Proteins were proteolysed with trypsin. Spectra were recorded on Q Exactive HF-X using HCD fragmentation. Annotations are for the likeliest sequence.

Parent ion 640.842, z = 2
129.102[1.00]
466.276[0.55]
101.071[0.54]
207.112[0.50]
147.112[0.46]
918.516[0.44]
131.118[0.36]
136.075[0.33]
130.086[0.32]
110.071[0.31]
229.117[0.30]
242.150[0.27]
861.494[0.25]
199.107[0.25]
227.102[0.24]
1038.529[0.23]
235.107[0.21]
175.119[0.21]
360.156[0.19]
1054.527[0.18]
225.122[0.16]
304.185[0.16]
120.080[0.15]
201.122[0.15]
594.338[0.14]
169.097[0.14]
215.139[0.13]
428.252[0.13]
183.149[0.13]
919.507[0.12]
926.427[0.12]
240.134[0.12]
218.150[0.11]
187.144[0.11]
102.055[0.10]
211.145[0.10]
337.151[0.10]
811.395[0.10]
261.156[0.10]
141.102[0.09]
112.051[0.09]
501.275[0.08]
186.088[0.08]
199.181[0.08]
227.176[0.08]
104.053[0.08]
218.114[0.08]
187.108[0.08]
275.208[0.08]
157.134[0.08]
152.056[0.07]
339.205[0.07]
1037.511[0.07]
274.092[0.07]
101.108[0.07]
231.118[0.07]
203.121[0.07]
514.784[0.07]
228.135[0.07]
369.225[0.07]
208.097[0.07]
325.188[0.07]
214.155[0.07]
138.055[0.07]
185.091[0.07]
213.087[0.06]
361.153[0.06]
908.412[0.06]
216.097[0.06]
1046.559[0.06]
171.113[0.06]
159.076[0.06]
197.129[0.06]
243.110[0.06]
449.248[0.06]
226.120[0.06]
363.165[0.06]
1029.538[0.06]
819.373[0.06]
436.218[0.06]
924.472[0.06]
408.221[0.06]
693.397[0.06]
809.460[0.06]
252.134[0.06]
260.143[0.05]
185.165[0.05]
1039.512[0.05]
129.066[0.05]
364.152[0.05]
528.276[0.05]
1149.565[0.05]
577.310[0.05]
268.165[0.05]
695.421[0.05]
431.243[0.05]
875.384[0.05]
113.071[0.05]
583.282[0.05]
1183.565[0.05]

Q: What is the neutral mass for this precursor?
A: 1279.669 Da [(m/z − 1.00728) × 2].

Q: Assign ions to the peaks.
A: y1 at 175.119; y3 at 369.225; y4 at 466.276; y5 at 594.338; y6 at 693.397; y8 at 861.494; y9 at 918.516; y10 at 1046.559; b2 at 235.107; b3 at 363.165; y4-NH3 at 449.248; y5-NH3 at 577.310; y10-NH3 at 1029.538; a2 at 207.112; internal GPA at 226.120; internal PAV at 268.165; internal VQP at 325.188; Imm-Q at 101.071; Imm-F at 120.080

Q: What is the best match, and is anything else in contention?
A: {"SFQGPAVQPPPR": 0.99}

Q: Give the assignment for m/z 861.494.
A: Peak m/z 861.494 -> y8: the last 8 residues (PAVQPPPR), charge 1+.

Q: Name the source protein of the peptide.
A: Transmembrane protein 163 (TMEM163, U3EK94, Callithrix jacchus), residues 11 to 22.

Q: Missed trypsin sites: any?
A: None.

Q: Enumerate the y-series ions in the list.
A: y1, y3, y4, y5, y6, y8, y9 and y10.